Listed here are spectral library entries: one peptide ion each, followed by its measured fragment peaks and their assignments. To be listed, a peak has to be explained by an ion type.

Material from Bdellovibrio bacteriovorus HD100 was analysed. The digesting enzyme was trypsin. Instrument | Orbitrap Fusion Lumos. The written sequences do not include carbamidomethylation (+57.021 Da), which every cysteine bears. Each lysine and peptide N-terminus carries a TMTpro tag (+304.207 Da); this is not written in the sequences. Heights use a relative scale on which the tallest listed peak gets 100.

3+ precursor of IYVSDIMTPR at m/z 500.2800
136.075	19	imm(Y)
175.118	6	y1
255.144	18	y2-17
272.171	14	y2
305.214	7	cleaved tag
316.150	8	internal-SDI
356.192	6	y3-17
373.218	25	y3
390.303	15	a1
418.298	70	b1
486.248	11	y4-18
504.259	55	y4
553.367	10	a2
581.361	100	b2
599.332	3	y5-18
617.342	31	y5
680.428	12	b3
732.369	18	y6
767.463	4	b4
801.392	6	y7-18
819.400	30	y7
882.486	29	b5
Posterior probability: 0.99

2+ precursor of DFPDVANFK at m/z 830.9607
305.214	100	cleaved tag
420.241	89	b1
451.320	90	y1
598.385	52	y2
712.429	27	y3
779.388	69	b4
783.472	37	y4
882.536	52	y5
1063.543	28	b7
1094.612	33	y7
1241.670	31	y8
Posterior probability: 0.99